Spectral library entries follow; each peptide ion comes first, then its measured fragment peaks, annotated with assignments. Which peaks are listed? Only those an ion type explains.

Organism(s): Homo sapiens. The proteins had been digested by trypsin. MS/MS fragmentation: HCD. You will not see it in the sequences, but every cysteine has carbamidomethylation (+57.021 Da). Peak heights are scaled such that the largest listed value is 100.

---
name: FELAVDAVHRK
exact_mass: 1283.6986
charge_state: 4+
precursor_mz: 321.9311
moz: [110.071,120.081,129.102,130.086,147.112,157.133,159.076,185.128,187.071,220.639,249.123,270.173,277.117,286.138,303.213,305.692,314.169,354.200,354.696,363.205,390.201,412.739,423.247,433.244,440.272,461.239,539.340,610.379,725.405]
ab: [19,64,28,13,22,22,29,11,24,20,32,31,100,7,10,39,5,11,8,89,49,12,5,6,56,14,23,7,6]
ion: ["imm H","imm F","y1-H2O","y1-NH3","y1","LA-CO internal","DA-CO internal","LA internal","DA internal","y3++","a2","y4++","b2","AVD internal","y2","y5++","ELA internal","y6-H2O++","y6-NH3++","y6++","b3","y7++","y3-NH3","a4","y3","b4","y4","y5","y6"]
Reliability: firm

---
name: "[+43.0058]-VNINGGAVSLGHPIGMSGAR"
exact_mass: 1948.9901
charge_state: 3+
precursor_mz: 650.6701
moz: [104.053,110.071,115.087,143.081,173.128,175.119,200.139,201.123,228.134,229.093,240.097,257.124,300.129,342.213,370.208,548.289,578.271,591.805,641.337,676.857,705.374,733.879,782.388,788.406,790.900,847.439,895.951,904.463,925.463,964.474,982.481,1095.570,1182.606]
ab: [10,15,62,69,11,13,31,15,18,8,8,100,15,19,17,9,15,28,24,9,23,47,23,81,82,18,9,14,14,10,37,9,18]
ion: ["imm M","imm H","a1","b1","SL-CO internal","y1","NI-CO internal","SL internal","NI internal","NGG internal","b2-NH3","b2","NGGA internal","a3","b3","y11++","y6","y12++","y13++","y14++","y15++","y16++","y17-NH3++","y8","y17++","y18++","y19-NH3++","y19++","y9","y10-H2O","y10","y11","y12"]
Reliability: firm

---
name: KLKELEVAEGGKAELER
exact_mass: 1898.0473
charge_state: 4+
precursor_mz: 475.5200
moz: [175.121,371.232,401.727,417.249,430.240,471.267,471.516,471.769,485.756,494.761,530.280,546.294,579.815,617.330,635.331,644.338,724.434,741.460,765.398,840.525,859.474]
ab: [21,11,9,18,67,10,12,11,44,46,100,23,29,58,8,8,7,18,10,7,19]
ion: ["y1","b6++","y7++","y3","y8++","precursor-NH3++++","precursor-NH3++++ 13C","precursor-NH3++++ 13C2","y9-H2O++","y9++","y10++","y4","y11++","y5","y12-H2O++","y12++","b6-NH3","b6","y14++","b7","y8"]
Reliability: good